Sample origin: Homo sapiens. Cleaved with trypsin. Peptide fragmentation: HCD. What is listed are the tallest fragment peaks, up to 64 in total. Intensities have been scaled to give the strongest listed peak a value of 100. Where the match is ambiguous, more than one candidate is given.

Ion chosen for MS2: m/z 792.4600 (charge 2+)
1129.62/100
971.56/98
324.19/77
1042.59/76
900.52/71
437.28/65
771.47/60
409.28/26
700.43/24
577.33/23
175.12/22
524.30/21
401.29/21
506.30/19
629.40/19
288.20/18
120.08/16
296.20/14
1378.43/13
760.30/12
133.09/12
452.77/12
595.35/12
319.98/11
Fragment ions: 175.12 is y1; 288.20 is y2; 324.19 is b3-NH3; 401.29 is y3; 437.28 is b4-NH3; 524.30 is b5-NH3; 595.35 is b6-NH3; 629.40 is y5; 700.43 is y6; 771.47 is y7; 900.52 is y8; 971.56 is y9; 1042.59 is y10; 1129.62 is y11
Candidates:
* QVLLSAAEAAEVILR selected as M+1 | 85%
* none of these | 15%
Modified residues: none
Molecular formula: C70H123N19O22
Bonds covered: 10 of 14
Measured neutral mass: 1582.905 Da (M+1 peak)
Order taken from the database: Q1-L4, E11-V12